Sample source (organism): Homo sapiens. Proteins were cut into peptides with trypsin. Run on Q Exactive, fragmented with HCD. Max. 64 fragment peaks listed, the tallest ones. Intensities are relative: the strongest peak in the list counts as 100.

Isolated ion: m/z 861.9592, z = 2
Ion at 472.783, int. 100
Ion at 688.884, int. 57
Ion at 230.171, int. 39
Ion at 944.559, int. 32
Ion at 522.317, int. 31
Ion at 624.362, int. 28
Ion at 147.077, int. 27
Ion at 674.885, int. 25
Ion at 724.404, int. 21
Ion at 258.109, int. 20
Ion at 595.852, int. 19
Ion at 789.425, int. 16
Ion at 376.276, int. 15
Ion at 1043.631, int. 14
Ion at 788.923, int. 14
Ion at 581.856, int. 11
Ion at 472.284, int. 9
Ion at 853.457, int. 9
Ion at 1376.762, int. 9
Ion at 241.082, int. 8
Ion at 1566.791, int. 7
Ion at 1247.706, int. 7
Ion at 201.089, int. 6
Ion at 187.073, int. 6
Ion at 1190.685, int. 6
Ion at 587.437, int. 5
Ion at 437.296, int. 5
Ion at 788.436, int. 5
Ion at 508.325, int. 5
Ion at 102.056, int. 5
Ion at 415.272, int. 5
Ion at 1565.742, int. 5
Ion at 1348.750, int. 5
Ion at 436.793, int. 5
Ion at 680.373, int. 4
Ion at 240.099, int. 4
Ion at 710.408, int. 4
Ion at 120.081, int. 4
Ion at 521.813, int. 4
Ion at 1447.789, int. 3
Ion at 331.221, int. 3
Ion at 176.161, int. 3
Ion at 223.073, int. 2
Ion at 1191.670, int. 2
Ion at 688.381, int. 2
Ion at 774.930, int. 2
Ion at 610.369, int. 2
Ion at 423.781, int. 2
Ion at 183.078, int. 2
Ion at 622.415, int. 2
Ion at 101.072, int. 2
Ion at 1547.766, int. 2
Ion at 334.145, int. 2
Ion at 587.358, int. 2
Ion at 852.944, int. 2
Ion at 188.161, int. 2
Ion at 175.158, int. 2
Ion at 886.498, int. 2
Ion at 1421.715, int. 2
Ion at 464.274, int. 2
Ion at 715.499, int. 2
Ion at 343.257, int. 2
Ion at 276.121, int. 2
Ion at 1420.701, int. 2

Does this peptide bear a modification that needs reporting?
Yes, report a TMT 6/10/11-plex tag on the N-terminus and a TMT 6/10/11-plex tag on K1.

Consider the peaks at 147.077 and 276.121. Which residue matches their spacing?
The match is glutamate (E): gap 129.044, residue mass 129.043.

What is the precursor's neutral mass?
The calculation (m/z − 1.00728) × 2 returns 1721.904 Da.

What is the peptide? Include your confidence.
(tmt)-K(tmt)QNDVFGEAEQ
P(correct): 99%
Also possible: none found

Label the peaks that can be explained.
101.07 -> imm(Q); 102.06 -> imm(E); 120.08 -> imm(F); 147.08 -> y1+; 183.08 -> internal EA-H2O; 187.07 -> internal GE; 201.09 -> internal EA; 230.17 -> tag ion; 258.11 -> y2-H2O+; 276.12 -> y2+; 522.32 -> b5++; 595.85 -> b6++; 624.36 -> b7++; 680.37 -> b8-NH3++; 688.88 -> b8++; 724.40 -> b9++; 788.92 -> b10++; 789.43 -> b10++ iso1; 852.94 -> parent-H2O++; 944.56 -> b4+; 1043.63 -> b5+; 1190.69 -> b6+; 1247.71 -> b7+; 1376.76 -> b8+; 1447.79 -> b9+

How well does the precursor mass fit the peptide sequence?
Calc. m/z 861.9568, error +2.8 ppm.

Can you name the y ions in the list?
y1 and y2.

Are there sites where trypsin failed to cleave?
1, namely after K1.

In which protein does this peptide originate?
Rab GDP dissociation inhibitor alpha (GDI1, P31150), residues 437 to 447.